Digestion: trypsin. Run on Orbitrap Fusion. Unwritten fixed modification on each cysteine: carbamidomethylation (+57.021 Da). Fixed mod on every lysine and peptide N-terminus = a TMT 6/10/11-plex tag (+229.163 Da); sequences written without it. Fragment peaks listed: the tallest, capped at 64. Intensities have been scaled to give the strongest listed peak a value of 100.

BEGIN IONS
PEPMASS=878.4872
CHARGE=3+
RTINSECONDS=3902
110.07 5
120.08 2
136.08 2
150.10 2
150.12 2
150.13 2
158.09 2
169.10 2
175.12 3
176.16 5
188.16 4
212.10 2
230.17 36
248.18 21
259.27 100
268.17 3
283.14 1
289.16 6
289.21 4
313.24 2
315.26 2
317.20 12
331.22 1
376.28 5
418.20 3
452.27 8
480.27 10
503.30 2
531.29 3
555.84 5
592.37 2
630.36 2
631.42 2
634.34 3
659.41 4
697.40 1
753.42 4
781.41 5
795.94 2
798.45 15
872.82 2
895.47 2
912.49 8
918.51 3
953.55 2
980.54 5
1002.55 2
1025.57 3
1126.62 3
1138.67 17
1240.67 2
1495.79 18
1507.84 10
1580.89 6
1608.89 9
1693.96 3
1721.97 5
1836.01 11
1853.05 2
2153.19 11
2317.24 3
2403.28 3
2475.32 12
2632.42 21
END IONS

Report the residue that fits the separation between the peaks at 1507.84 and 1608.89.
That is a gap of 101.05, so it matches threonine (T) (residue mass 101.05).

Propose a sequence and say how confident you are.
SYPGFKPGTNTINPAVIEGGR
Confidence in the match: 0.99

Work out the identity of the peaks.
imm(F) (120.08) | imm(Y) (136.08) | y1-NH3 (158.09) | y1 (175.12) | intact tag (230.17) | int PAV (268.17) | int NPA (283.14) | y3 (289.16) | a1 (289.21) | b1 (317.20) | y4 (418.20) | a2 (452.27) | b2 (480.27) | y5 (531.29) | y6 (630.36) | b4 (634.34) | int PGFK (659.41) | b9^2+ (697.40) | a5 (753.42) | b5 (781.41) | b11-H2O^2+ (795.94) | y8 (798.45) | p-NH3^3+ (872.82) | y9-NH3 (895.47) | y9 (912.49) | b13^2+ (918.51) | b15^2+ (1002.55) | y10 (1025.57) | y11 (1126.62) | b6 (1138.67) | y12 (1240.67) | y15 (1495.79) | b10 (1507.84) | a11 (1580.89) | b11 (1608.89) | a12 (1693.96) | b12 (1721.97) | b13 (1836.01) | y16 (1853.05) | y20 (2317.24)

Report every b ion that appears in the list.
b1, b2, b4, b5, b6, b9, b10, b11, b12, b13 and b15.

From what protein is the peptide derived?
N-formyl-4-amino-5-aminomethyl-2-methylpyrimidine deformylase (ylmB, O31724), residues 248 to 268.